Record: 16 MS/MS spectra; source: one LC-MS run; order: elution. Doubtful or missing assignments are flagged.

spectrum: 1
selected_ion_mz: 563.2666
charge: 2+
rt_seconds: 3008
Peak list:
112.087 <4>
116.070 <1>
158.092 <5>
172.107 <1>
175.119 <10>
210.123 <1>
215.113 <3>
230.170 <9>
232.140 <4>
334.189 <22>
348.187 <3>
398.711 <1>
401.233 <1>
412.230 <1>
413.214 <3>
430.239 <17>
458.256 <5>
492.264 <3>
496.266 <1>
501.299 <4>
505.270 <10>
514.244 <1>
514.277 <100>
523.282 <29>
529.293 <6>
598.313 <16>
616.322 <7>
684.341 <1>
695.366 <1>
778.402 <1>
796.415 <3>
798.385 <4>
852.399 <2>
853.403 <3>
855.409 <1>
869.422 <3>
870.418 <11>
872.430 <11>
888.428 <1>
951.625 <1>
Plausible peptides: {"(tmt)-GGGGAS(ph)PTGR": 0.99}
Matched intensity: 62%
Protein's organism: Chlamydomonas reinhardtii
Peak labels: 112.087 (Imm-R-NH3); 158.092 (y1-NH3); 175.119 (y1); 215.113 (y2-NH3); 230.170 (tag ion); 232.140 (y2); 401.233 (b3); 412.230 (y4-H2O); 413.214 (y4-NH3); 430.239 (y4); 458.256 (b4); 501.299 (a5); 514.277 (prec-H3PO4++); 529.293 (b5); 598.313 (b6-H3PO4); 684.341 (y8-H3PO4); 695.366 (b7-H3PO4); 796.415 (b8-H3PO4)

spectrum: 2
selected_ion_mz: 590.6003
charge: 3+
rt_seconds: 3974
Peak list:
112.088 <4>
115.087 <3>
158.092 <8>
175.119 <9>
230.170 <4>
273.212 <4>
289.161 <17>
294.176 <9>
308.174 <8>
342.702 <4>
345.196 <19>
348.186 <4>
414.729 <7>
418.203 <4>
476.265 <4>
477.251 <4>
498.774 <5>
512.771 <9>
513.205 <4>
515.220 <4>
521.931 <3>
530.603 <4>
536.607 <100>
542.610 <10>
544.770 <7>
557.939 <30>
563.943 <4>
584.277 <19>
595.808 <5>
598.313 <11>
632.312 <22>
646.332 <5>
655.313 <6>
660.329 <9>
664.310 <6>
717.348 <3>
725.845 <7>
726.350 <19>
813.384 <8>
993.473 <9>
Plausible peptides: {"(tmt)-DNRPM(ox)SAAPS(ph)EGGR": 0.99}
Matched intensity: 43%
Protein's organism: Chlamydomonas reinhardtii
Peak labels: 112.088 (Imm-R-NH3); 158.092 (y1-NH3); 175.119 (y1); 230.170 (tag ion); 289.161 (y3); 308.174 (b3++); 345.196 (b1); 348.186 (b4-NH3++); 418.203 (y4); 544.770 (b8++); 557.939 (prec-H3PO4+++); 584.277 (y6-H3PO4); 598.313 (b3-NH3); 655.313 (y7-H3PO4); 664.310 (y13-H3PO4++); 726.350 (y8-H3PO4); 813.384 (y9-H3PO4)

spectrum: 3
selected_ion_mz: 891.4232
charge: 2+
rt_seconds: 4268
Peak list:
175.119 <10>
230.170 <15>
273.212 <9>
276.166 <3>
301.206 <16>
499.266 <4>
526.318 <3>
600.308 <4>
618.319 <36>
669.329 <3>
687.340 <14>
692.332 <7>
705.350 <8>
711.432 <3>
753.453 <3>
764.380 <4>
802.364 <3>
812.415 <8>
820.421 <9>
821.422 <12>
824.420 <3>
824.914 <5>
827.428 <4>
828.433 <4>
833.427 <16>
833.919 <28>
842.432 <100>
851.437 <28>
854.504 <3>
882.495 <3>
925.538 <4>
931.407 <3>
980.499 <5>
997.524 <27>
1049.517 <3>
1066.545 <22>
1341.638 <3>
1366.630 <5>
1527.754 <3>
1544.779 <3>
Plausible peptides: {"(tmt)-APQAREDS(ph)PGSTTR": 0.98}
Matched intensity: 65%
Protein's organism: Chlamydomonas reinhardtii
Peak labels: 175.119 (y1); 230.170 (tag ion); 273.212 (a1); 276.166 (y2); 301.206 (b1); 499.266 (b7++); 526.318 (b3); 600.308 (y6-H2O); 618.319 (y6); 687.340 (y7-H3PO4); 692.332 (y13-H3PO4++); 753.453 (b5); 802.364 (y8-H3PO4); 842.432 (prec-H3PO4++); 854.504 (a6); 882.495 (b6); 931.407 (y9-H3PO4); 980.499 (b7-NH3); 997.524 (b7); 1066.545 (b8-H3PO4)

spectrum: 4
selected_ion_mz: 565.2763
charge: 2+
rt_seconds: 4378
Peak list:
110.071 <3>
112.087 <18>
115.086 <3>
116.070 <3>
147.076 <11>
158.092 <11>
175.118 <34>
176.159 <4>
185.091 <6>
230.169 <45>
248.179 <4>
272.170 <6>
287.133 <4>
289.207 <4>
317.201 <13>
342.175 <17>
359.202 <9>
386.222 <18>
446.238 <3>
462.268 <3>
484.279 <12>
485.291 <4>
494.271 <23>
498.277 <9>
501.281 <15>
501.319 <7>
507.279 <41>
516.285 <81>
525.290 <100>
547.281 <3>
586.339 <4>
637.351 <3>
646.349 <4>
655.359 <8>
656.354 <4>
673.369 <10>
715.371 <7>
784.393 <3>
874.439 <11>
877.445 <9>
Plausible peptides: {"(tmt)-SS(ph)VTSPSR": 0.98}
Matched intensity: 49%
Protein's organism: Chlamydomonas reinhardtii
Peak labels: 112.087 (Imm-R-NH3); 158.092 (y1-NH3); 175.118 (y1); 230.169 (tag ion); 289.207 (a1); 317.201 (b1); 342.175 (y3-NH3); 359.202 (y3); 386.222 (b2-H3PO4); 446.238 (y4); 485.291 (b3-H3PO4); 516.285 (prec-H3PO4++); 547.281 (y5); 586.339 (b4-H3PO4); 646.349 (y6); 673.369 (b5-H3PO4); 715.371 (y7-H3PO4)

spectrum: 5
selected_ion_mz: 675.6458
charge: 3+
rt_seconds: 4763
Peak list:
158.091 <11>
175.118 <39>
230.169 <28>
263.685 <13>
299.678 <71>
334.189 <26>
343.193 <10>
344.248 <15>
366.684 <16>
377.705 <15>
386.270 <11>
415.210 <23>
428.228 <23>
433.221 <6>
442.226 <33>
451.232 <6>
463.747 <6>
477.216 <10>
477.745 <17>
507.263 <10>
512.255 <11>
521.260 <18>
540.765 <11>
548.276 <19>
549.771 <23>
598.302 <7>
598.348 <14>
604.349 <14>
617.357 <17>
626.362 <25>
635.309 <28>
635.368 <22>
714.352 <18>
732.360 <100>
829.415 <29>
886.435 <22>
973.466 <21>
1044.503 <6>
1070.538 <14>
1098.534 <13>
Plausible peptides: {"(tmt)-RPDSS(ph)EASGPPSGSASAR": 0.60, "(tmt)-RPDS(ph)SEASGPPSGSASAR": 0.35}
The doubt is over which residue is modified.
Protein's organism: Chlamydomonas reinhardtii
Peak labels, taking the likeliest candidate: 158.091 (y1-NH3); 175.118 (y1); 230.169 (tag ion); 299.678 (b3++); 334.189 (b4-H2O++); 343.193 (b4++); 366.684 (y8++); 377.705 (b5-H3PO4++); 386.270 (b1); 415.210 (y9++); 442.226 (b6-H3PO4++); 477.745 (b7-H3PO4++); 521.260 (b8-H3PO4++); 548.276 (y6); 549.771 (b9-H3PO4++); 598.302 (b10-H3PO4++); 598.348 (b3); 635.309 (y7); 714.352 (y8-H2O); 732.360 (y8); 829.415 (y9); 886.435 (y10); 973.466 (y11); 1044.503 (y12); 1098.534 (b9-H3PO4)

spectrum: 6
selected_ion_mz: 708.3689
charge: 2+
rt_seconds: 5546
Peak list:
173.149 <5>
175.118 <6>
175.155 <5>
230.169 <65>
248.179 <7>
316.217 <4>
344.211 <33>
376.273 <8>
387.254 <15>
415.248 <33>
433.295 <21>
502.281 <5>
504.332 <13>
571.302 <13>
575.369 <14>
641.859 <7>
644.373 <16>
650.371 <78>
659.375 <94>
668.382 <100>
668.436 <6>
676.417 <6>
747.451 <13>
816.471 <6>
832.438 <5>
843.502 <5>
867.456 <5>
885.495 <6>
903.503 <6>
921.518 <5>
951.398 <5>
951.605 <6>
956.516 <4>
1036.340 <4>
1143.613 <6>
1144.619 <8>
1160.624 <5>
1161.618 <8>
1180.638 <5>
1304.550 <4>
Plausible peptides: {"(tmt)-NASS(ph)ATAAGK(tmt)": 0.98}
Matched intensity: 53%
Protein's organism: Chlamydomonas reinhardtii
Peak labels: 230.169 (tag ion); 316.217 (a1); 344.211 (b1); 376.273 (y1); 387.254 (a2); 415.248 (b2); 433.295 (y2); 502.281 (b3); 504.332 (y3); 571.302 (b4-H3PO4); 575.369 (y4); 659.375 (prec-H3PO4++); 676.417 (y5); 747.451 (y6); 816.471 (y7-H3PO4); 903.503 (y8-H3PO4)

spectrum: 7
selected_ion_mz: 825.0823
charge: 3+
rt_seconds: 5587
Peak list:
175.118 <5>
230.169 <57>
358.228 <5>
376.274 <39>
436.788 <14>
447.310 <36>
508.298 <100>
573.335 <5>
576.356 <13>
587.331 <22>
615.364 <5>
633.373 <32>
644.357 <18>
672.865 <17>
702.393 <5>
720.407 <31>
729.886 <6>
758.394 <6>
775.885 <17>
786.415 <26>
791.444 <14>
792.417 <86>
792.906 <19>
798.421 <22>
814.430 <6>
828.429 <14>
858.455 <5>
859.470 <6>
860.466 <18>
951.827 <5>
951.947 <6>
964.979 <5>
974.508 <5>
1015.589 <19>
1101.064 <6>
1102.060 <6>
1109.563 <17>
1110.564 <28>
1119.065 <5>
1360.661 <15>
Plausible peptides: {"(tmt)-QK(tmt)GGADGTGGGGGGS(ph)ASGEAK(tmt)": 0.99}
Matched intensity: 77%
Protein's organism: Chlamydomonas reinhardtii
Peak labels: 230.169 (tag ion); 358.228 (b1); 376.274 (y1); 447.310 (y2); 508.298 (b6++); 576.356 (y3); 587.331 (b8++); 615.364 (y4-H2O); 633.373 (y4); 644.357 (b10++); 672.865 (b11++); 702.393 (y5-H2O); 720.407 (y5); 729.886 (b13++); 758.394 (b14++); 791.444 (y6); 792.417 (prec-H3PO4+++); 792.906 (b15-H3PO4++); 828.429 (b16-H3PO4++); 860.466 (y7-H3PO4); 964.979 (b19-H3PO4++); 974.508 (y9-H3PO4); 1015.589 (b6); 1360.661 (y15-H3PO4)

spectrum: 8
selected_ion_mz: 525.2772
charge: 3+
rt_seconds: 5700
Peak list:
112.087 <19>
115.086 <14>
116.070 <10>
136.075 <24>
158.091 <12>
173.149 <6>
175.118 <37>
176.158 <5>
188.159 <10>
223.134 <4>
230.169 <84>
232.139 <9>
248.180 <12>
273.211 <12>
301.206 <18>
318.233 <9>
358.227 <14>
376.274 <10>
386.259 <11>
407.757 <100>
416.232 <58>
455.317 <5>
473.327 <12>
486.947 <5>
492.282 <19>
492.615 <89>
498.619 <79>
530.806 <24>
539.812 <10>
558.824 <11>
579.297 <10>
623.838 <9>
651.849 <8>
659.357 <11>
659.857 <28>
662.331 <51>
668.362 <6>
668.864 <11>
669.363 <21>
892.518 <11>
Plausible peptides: {"(tmt)-ADYT(ph)PK(tmt)QGR": 0.99}
Matched intensity: 63%
Protein's organism: Chlamydomonas reinhardtii
Peak labels: 112.087 (Imm-R-NH3); 136.075 (Imm-Y); 158.091 (y1-NH3); 175.118 (y1); 230.169 (tag ion); 232.139 (y2); 273.211 (a1); 301.206 (b1); 407.757 (y5++); 416.232 (b2); 455.317 (internal PK(tmt)); 492.615 (prec-H3PO4+++); 530.806 (y7-H3PO4++); 558.824 (b6-H3PO4++); 579.297 (b3); 662.331 (b4-H3PO4)

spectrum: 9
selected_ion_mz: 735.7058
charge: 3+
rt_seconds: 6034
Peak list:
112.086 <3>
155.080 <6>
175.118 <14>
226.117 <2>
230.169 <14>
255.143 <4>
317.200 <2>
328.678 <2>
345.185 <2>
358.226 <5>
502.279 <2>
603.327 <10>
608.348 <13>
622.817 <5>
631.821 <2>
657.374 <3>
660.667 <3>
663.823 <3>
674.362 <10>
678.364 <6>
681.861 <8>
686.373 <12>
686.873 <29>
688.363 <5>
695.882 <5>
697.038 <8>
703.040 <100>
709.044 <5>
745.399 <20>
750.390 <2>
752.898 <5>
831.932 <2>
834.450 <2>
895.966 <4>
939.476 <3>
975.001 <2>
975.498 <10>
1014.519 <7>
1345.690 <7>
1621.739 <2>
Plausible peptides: {"(tmt)-SGAGTAAPGASGSAARPVS(ph)APR": 0.90}
Matched intensity: 64%
Protein's organism: Chlamydomonas reinhardtii
Peak labels: 112.086 (Imm-R-NH3); 155.080 (internal PG); 175.118 (y1); 226.117 (internal APG); 230.169 (tag ion); 255.143 (y2-NH3); 317.200 (b1); 502.279 (b4); 603.327 (b5); 608.348 (y6-H3PO4); 674.362 (b6); 681.861 (y15-H3PO4++); 703.040 (prec-H3PO4+++); 745.399 (b7); 750.390 (b16++); 752.898 (y17-H3PO4++); 831.932 (y19-H3PO4++); 895.966 (y21-H3PO4++)

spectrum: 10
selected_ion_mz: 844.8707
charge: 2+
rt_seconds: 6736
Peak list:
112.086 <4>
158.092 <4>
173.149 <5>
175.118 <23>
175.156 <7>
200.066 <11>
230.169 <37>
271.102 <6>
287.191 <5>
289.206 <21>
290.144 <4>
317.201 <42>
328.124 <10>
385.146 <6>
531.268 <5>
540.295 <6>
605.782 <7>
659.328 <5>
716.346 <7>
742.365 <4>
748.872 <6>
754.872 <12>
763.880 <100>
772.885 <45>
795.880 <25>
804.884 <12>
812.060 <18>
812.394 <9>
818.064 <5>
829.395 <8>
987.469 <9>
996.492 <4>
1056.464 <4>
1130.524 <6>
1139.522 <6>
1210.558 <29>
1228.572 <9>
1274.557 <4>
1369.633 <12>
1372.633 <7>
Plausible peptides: {"(tmt)-SPGS(ph)SASM(ox)AGPAGMR": 0.50, "(tmt)-SPGSS(ph)ASM(ox)AGPAGMR": 0.30, "(tmt)-SPGSSAS(ph)M(ox)AGPAGMR": 0.10}
The doubt is over which residue is modified.
Protein's organism: Chlamydomonas reinhardtii
Peak labels, taking the likeliest candidate: 112.086 (Imm-R-NH3); 158.092 (y1-NH3); 175.118 (y1); 230.169 (tag ion); 289.206 (a1); 317.201 (b1); 531.268 (y5); 540.295 (b4-H3PO4); 659.328 (y7); 742.365 (y8-CH4SO); 795.880 (prec-H3PO4++); 829.395 (y9-CH4SO); 987.469 (y11-CH4SO); 1228.572 (b12-H3PO4); 1274.557 (y14-H3PO4)

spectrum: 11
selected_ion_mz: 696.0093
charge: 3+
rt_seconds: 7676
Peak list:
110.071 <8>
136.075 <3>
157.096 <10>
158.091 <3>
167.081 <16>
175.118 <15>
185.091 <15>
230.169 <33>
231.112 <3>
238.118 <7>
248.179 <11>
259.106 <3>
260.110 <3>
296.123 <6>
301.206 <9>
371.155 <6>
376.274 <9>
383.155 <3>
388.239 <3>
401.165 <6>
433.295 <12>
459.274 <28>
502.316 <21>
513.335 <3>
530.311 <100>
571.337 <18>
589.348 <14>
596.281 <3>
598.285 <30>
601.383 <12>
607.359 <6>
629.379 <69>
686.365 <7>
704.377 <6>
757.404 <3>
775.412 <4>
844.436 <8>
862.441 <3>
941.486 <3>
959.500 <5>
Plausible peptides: {"(tmt)-ASAAVPSESPSADSS(ph)GK(tmt)": 0.80, "(tmt)-ASAAVPSESPSADS(ph)SGK(tmt)": 0.10}
The doubt is over which residue is modified.
Protein's organism: Chlamydomonas reinhardtii
Peak labels, taking the likeliest candidate: 157.096 (internal PS-CO); 167.081 (internal PS-H2O); 185.091 (internal PS); 230.169 (tag ion); 301.206 (b1); 371.155 (internal PSAD); 376.274 (y1); 388.239 (b2); 401.165 (internal PSES); 433.295 (y2); 459.274 (b3); 502.316 (y3-H3PO4); 530.311 (b4); 589.348 (y4-H3PO4); 601.383 (a5); 629.379 (b5); 704.377 (y5-H3PO4); 775.412 (y6-H3PO4); 862.441 (y7-H3PO4); 959.500 (y8-H3PO4)

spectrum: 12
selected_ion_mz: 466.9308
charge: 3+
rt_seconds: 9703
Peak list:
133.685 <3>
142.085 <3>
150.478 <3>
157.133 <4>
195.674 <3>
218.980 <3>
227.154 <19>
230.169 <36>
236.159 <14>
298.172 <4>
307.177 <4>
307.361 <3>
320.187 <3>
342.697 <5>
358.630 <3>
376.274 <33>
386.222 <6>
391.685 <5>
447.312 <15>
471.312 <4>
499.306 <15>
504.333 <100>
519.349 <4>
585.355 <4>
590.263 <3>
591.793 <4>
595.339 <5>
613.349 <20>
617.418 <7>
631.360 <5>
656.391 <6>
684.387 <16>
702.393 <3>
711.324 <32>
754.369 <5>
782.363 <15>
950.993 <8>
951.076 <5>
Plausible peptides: {"(tmt)-SS(ph)LNALGAK(tmt)": 0.80, "(tmt)-S(ph)SLNALGAK(tmt)": 0.20}
The doubt is over which residue is modified.
Protein's organism: Chlamydomonas reinhardtii
Peak labels, taking the likeliest candidate: 230.169 (tag ion); 376.274 (y1); 386.222 (b2-H3PO4); 447.312 (y2); 499.306 (b3-H3PO4); 504.333 (y3); 613.349 (b4-H3PO4); 617.418 (y4); 684.387 (b5-H3PO4); 711.324 (b4); 754.369 (a5); 782.363 (b5)

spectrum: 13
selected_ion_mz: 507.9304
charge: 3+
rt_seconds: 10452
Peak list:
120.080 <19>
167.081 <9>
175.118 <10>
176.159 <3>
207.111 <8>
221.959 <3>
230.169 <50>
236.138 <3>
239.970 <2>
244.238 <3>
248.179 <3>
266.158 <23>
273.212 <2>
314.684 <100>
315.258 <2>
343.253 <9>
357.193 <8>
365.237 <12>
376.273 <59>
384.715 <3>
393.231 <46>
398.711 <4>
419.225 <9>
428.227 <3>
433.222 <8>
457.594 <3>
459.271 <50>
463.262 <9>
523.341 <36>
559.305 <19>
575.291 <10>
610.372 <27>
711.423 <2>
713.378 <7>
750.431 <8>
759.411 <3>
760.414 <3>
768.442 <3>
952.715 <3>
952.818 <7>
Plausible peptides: {"(tmt)-YPS(ph)PGTSFK(tmt)": 0.99}
Matched intensity: 49%
Protein's organism: Chlamydomonas reinhardtii
Peak labels: 120.080 (Imm-F); 230.169 (tag ion); 365.237 (a1); 376.273 (y1); 393.231 (b1); 523.341 (y2); 559.305 (b3-H3PO4); 610.372 (y3); 711.423 (y4); 713.378 (b5-H3PO4); 750.431 (y5-H2O); 768.442 (y5)

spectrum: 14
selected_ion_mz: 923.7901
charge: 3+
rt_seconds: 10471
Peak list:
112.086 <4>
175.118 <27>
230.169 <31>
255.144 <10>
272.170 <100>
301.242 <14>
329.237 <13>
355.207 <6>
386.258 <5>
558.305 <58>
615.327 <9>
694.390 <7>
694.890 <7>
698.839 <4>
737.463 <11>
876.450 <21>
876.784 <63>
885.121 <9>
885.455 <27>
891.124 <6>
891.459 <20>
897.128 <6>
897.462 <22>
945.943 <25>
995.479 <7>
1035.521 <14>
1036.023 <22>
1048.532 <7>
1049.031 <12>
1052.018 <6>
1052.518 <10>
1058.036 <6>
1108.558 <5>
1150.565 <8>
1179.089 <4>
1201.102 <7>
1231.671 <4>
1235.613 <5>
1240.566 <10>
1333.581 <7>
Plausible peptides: {"(tmt)-VGGDGPGGGGGGADRGPAGPDVLLTT(ph)PR": 0.90}
Matched intensity: 56%
Protein's organism: Chlamydomonas reinhardtii
Peak labels: 112.086 (Imm-R-NH3); 175.118 (y1); 230.169 (tag ion); 255.144 (y2-NH3); 272.170 (y2); 301.242 (a1); 329.237 (b1); 355.207 (y3-H3PO4); 386.258 (b2); 558.305 (b4); 615.327 (b5); 698.839 (b15++); 891.124 (prec-H3PO4+++); 945.943 (b21++); 995.479 (b22++); 1052.018 (b23++); 1052.518 (b23++ isotope); 1108.558 (b24++); 1150.565 (b25-NH3++); 1240.566 (b14)

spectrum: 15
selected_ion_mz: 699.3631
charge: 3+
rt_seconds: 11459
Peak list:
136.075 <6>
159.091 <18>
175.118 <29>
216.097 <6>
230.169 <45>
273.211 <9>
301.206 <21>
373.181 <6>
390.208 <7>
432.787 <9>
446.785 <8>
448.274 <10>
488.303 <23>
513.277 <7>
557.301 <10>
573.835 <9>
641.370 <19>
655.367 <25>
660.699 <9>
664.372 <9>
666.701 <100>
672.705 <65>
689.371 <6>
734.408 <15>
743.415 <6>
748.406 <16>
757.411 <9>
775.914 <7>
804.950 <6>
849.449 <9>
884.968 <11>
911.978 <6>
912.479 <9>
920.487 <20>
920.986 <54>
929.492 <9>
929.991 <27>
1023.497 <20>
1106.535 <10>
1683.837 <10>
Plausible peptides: {"(tmt)-AFSK(tmt)T(ph)GGGYWISQR": 0.98}
Matched intensity: 57%
Protein's organism: Chlamydomonas reinhardtii
Peak labels: 136.075 (Imm-Y); 159.091 (Imm-W); 175.118 (y1); 216.097 (internal SQ); 230.169 (tag ion); 273.211 (a1); 301.206 (b1); 373.181 (y3-NH3); 390.208 (y3); 446.785 (b4++); 448.274 (b2); 488.303 (b5-H3PO4++); 573.835 (b8-H3PO4++); 655.367 (b9-H3PO4++); 666.701 (prec-H3PO4+++); 689.371 (y5); 748.406 (b10-H3PO4++); 775.914 (y12-H3PO4++); 804.950 (b11-H3PO4++); 849.449 (y13-H3PO4++); 1023.497 (y9); 1106.535 (y10-H3PO4)

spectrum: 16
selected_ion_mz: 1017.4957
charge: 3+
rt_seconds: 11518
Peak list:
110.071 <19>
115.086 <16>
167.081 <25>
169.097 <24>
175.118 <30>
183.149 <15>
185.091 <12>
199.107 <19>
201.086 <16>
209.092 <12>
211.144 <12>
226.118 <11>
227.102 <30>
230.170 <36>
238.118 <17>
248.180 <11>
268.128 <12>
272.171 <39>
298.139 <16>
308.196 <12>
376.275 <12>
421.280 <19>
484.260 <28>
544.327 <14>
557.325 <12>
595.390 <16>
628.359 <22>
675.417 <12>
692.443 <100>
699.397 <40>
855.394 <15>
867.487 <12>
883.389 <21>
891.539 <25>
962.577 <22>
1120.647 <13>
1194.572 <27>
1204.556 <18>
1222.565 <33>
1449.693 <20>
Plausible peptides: {"(tmt)-AATAHTGQPALPPGSPYLNYDM(ox)LS(ph)PR": 0.20, "(tmt)-AATAHTGQPALPPGSPY(ph)LNYDM(ox)LSPR": 0.20, "(tmt)-AATAHTGQPALPPGSPYLNY(ph)DM(ox)LSPR": 0.15, "(tmt)-AATAHTGQPALPPGS(ph)PYLNYDM(ox)LSPR": 0.05}
The doubt is over which residue is modified.
Peak labels, taking the likeliest candidate: 110.071 (Imm-H); 175.118 (y1); 230.170 (tag ion); 272.171 (y2); 484.260 (b8++); 544.327 (b4)

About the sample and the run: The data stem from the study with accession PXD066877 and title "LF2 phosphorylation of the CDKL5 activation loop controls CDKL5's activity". Biological source: Chlamydomonas reinhardtii. Experimental condition: method: TMT 6-plex, Q Exactive Plus. Protein digestion was performed with trypsin. Fragmentation mode: HCD.